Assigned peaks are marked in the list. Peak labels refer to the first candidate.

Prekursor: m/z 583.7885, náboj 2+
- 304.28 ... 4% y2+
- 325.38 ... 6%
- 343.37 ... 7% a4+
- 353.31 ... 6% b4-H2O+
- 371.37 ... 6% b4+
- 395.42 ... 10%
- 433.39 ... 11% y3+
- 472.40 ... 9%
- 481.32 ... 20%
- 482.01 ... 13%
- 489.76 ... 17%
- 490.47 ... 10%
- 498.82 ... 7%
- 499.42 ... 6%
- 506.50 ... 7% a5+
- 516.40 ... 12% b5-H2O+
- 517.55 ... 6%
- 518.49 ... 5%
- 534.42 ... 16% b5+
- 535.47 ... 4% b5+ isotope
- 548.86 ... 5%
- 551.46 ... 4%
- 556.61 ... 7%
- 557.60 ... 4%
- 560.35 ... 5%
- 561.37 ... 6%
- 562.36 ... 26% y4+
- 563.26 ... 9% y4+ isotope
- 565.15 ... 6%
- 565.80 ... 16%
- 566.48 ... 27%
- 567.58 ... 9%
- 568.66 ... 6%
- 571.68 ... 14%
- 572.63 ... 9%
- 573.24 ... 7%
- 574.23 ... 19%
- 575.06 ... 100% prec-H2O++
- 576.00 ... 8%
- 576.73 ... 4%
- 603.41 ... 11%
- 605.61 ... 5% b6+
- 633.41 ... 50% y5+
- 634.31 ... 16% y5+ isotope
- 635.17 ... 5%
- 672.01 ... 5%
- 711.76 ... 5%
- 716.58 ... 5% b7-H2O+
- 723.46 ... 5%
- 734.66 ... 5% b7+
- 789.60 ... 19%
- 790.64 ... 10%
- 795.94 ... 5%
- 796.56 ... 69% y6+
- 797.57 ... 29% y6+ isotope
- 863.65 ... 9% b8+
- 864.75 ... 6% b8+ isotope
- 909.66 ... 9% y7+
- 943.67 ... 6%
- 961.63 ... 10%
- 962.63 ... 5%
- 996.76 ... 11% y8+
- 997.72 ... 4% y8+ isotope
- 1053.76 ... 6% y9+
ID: LGSLYAEEER (prob. 0.99)
Monoisotopic mass: 1165.5615 Da
Cleavages seen: 8 of 9
Residues the ladder does not order: E9-R10

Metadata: The sample comes from Selaginella moellendorffii. Sample conditions: run type: fraction series; material: green tissue; extract: native protein extract, size exclusion chromatography; fraction: SEC fraction 26. The digesting enzyme was trypsin. Instrument | Orbitrap Fusion Lumos. Expect fragment mass errors of up to 0.5 m/z.